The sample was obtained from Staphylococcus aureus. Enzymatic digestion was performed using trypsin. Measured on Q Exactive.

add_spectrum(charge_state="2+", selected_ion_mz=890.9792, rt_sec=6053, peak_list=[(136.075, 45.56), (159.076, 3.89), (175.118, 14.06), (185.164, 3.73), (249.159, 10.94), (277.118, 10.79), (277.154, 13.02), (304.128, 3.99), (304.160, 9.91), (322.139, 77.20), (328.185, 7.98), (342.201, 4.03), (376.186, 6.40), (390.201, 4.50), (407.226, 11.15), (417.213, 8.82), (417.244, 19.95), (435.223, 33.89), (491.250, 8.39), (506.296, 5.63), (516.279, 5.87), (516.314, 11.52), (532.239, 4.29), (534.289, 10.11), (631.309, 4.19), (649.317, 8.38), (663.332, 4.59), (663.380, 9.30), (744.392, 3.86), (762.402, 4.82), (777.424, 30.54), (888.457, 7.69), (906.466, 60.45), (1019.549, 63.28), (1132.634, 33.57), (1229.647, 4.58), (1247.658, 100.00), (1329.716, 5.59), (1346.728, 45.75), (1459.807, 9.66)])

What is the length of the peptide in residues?
It contains 15 residues.

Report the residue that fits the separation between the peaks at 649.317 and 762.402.
For a gap of 113.085, the match is leucine or isoleucine (L/I), with residue mass 113.084.

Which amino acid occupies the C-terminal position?
R, that is, arginine.

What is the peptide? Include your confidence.
SAYLVDLLENFVLER
Reliability: 99%

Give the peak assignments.
* 136.08 = immonium Y
* 159.08 = b2
* 175.12 = y1
* 249.16 = internal-YL-CO
* 277.15 = internal-YL
* 304.13 = b3-H2O
* 304.16 = y2
* 322.14 = b3
* 328.19 = internal-LVD
* 342.20 = internal-DLL
* 407.23 = a4
* 417.21 = b4-H2O
* 417.24 = y3
* 435.22 = b4
* 491.25 = internal-YLVD
* 506.30 = a5
* 516.28 = b5-H2O
* 516.31 = y4
* 534.29 = b5
* 631.31 = b6-H2O
* 649.32 = b6
* 663.38 = y5
* 744.39 = b7-H2O
* 762.40 = b7
* 777.42 = y6
* 888.46 = y7-H2O
* 906.47 = y7
* 1019.55 = y8
* 1132.63 = y9
* 1229.65 = y10-H2O
* 1247.66 = y10
* 1346.73 = y11
* 1459.81 = y12

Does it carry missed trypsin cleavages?
No missed cleavages.

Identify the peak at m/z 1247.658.
That peak, m/z 1247.658, is y10: the last 10 residues (DLLENFVLER), charge 1+.

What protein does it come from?
ATP-dependent helicase/deoxyribonuclease subunit B (addB, Q99VC4), residues 406 to 420.